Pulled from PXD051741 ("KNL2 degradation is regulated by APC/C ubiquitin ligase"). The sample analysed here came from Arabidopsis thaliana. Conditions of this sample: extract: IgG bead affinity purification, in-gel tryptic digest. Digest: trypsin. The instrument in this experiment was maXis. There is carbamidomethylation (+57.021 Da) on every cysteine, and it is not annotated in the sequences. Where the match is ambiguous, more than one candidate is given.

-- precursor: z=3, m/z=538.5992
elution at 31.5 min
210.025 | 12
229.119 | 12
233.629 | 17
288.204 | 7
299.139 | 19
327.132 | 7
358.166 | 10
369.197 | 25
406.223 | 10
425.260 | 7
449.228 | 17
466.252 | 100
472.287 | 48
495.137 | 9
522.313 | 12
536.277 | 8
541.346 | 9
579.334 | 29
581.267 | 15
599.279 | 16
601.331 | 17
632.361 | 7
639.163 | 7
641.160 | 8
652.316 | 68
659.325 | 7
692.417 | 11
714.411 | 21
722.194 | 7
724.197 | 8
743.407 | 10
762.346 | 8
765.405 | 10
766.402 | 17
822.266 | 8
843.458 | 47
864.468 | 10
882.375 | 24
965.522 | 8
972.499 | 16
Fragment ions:
288.20,y2 +LR
425.26,y3 +H
522.31,y4 +P
579.33,y5 +G
692.42,y6 +L
599.28,b5
762.35,b6 +Y
581.27,b5-H2O
Best candidate: ETRPDYCLGPHLR
Confidence: strong
Runners-up: none
Modified residues: only the fixed ones
Formula: C69H108N22O21S
Intensity explained: 15%
Bond coverage: 7 of 12
Neutral mass: 1612.776 Da
Peptide ends: one end was not made by the enzyme
Residues whose order the peaks leave open: E1-D5, L12-R13